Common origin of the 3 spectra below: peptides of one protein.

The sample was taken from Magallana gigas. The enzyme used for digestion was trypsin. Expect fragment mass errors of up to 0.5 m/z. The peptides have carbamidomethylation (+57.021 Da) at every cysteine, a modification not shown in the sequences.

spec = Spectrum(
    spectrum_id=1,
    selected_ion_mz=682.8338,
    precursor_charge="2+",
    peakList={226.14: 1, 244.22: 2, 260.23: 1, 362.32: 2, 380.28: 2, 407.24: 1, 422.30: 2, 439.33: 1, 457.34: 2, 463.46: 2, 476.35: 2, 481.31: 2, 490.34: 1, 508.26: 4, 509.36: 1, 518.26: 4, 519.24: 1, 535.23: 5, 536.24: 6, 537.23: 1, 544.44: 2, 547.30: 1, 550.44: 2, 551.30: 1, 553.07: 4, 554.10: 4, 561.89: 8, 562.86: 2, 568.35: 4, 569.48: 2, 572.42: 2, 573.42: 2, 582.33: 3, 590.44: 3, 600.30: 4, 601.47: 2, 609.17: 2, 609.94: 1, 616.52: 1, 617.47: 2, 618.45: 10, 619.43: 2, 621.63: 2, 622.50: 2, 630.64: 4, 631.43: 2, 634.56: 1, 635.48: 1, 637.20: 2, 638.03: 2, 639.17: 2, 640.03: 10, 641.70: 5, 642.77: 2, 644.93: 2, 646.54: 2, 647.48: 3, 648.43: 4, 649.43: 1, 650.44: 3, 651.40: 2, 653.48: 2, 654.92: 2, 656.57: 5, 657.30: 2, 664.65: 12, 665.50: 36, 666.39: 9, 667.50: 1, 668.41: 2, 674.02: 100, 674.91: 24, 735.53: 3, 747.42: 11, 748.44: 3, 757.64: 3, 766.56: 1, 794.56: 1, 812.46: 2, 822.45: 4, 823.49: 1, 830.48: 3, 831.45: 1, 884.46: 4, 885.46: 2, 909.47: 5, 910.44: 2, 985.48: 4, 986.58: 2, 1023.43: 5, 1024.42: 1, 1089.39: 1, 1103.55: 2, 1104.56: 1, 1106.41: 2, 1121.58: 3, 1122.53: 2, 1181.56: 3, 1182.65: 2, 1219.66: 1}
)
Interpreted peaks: 244.22 (y2); 535.23 (y4); 650.44 (y5); 747.42 (y6); 884.46 (y7); 985.48 (y8); 561.89 (y9++); 830.48 (b7); 1121.58 (b9); 518.26 (y4-NH3); 463.46 (b4-H2O); 600.30 (b5-H2O); 590.44 (a5); 618.45 (b5 or y10++); 674.02 (prec-H2O++); 519.24 (y4-NH3 13C); 601.47 (b5-H2O 13C); 748.44 (y6 13C); 831.45 (b7 13C); 885.46 (y7 13C); 986.58 (y8 13C); 1122.53 (b9 13C)
Possible sequences:
1. EIHTHPDQYPK	0.99

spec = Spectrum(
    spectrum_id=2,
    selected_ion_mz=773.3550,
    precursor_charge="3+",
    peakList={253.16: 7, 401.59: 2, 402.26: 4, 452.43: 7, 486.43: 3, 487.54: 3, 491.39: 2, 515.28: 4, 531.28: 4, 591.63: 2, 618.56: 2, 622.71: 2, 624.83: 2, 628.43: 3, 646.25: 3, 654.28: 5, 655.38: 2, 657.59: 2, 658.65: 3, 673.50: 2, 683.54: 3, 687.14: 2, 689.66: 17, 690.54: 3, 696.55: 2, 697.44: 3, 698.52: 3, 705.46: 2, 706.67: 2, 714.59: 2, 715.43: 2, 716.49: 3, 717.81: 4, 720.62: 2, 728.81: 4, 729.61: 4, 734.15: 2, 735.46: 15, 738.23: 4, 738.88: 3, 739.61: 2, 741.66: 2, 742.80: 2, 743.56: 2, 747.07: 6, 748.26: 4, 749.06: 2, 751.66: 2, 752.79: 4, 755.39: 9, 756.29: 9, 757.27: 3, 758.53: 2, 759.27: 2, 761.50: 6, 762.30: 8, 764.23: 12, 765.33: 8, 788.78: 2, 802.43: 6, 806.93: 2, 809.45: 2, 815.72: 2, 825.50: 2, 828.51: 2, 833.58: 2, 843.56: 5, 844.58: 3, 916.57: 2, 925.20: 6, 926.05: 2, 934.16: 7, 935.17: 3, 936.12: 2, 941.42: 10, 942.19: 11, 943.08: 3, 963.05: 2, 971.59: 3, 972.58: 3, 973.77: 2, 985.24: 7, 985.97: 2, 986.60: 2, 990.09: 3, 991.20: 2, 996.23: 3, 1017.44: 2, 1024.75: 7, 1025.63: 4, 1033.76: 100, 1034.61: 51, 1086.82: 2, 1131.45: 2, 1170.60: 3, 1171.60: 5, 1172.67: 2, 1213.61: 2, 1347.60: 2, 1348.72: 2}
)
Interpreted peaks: 452.43 (y4); 714.59 (y6); 843.56 (y7); 971.59 (y8); 764.23 (y13++); 941.42 (y16++); 985.24 (y17++); 1033.76 (y18++); 689.66 (y18+++); 735.46 (y19+++); 253.16 (b2); 1347.60 (b12); 934.16 (b16++); 1086.82 (b19++); 755.39 (y13-H2O++); 844.58 (y7 13C); 1348.72 (b12 13C)
Possible sequences:
1. DHPSPQEQAEEVKEFDAAYK	0.99

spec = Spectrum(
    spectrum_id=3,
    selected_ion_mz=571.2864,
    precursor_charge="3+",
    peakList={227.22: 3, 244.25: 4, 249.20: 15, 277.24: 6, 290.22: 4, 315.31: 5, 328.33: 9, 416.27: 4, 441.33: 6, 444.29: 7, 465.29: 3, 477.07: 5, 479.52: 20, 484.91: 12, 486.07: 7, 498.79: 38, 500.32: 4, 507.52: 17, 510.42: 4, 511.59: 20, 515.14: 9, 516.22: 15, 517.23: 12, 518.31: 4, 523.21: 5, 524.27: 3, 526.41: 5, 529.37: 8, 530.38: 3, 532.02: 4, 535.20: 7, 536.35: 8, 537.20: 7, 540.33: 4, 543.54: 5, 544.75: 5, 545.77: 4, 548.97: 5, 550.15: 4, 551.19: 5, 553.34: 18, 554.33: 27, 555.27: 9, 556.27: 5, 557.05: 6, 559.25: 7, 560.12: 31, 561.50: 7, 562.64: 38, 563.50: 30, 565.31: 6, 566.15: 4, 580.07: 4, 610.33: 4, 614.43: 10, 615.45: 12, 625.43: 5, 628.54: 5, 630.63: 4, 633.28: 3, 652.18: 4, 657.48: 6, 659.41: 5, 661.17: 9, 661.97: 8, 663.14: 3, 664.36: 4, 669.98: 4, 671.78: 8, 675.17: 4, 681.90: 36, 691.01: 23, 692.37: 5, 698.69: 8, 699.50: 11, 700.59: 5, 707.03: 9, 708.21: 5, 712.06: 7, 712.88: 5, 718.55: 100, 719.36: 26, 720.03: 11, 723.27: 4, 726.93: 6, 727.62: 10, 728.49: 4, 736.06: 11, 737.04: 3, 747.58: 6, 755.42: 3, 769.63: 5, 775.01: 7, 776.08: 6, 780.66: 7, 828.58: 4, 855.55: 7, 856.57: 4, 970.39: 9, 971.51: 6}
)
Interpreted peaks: 290.22 (y2); 516.22 (y4); 511.59 (y8++); 661.17 (y10++); 718.55 (y11++); 479.52 (y11+++); 277.24 (b2); 554.33 (b4); 249.20 (a2 or y6+++); 555.27 (b4 13C)
Possible sequences:
1. YINYHYLTKPEDR	0.99

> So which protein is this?
Mitochondrial pyruvate carrier (A0A8W8JL13).

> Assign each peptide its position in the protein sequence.
YINYHYLTKPEDR (44-56), EIHTHPDQYPK (67-77), DHPSPQEQAEEVKEFDAAYK (82-101).

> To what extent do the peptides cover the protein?
44 out of 110 residues (40%).